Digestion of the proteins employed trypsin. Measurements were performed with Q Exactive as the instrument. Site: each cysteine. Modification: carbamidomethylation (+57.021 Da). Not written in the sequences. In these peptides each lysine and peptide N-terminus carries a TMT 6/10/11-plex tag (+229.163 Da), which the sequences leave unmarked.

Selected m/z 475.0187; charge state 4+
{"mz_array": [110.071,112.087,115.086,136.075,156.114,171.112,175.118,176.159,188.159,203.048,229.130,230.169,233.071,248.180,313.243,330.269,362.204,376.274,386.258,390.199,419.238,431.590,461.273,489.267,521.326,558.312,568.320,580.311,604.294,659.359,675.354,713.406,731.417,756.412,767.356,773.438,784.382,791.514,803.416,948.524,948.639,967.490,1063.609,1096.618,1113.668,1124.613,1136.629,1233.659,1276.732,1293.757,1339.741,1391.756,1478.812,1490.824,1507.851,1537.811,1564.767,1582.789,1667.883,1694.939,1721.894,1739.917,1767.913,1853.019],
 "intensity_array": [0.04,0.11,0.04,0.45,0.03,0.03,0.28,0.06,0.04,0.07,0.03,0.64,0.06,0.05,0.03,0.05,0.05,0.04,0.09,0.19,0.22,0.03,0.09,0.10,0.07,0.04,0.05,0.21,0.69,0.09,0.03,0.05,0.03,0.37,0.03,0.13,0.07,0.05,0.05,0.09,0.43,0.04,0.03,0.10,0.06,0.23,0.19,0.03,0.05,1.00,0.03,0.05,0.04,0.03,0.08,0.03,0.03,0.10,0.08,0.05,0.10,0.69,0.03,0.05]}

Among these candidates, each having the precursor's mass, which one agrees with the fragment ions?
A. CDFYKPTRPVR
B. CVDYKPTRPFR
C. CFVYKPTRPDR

B

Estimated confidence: 99%
Fragment assignments:
175.118	y1+
419.238	y3+
773.438	y6+
1293.757	y8+
1507.851	y10+
390.199	b1+
489.267	b2+
604.294	b3+
767.356	b4+
1124.613	b5+
1478.812	b8+
558.312	y4-NH3+
659.359	y5-NH3+
756.412	y6-NH3+
1113.668	y7-NH3+
1276.732	y8-NH3+
1391.756	y9-NH3+
1490.824	y10-NH3+
362.204	a1+
461.273	a2+
1096.618	a5+
521.326	internal YK
112.087	immonium R-NH3
136.075	immonium Y
230.169	tag ion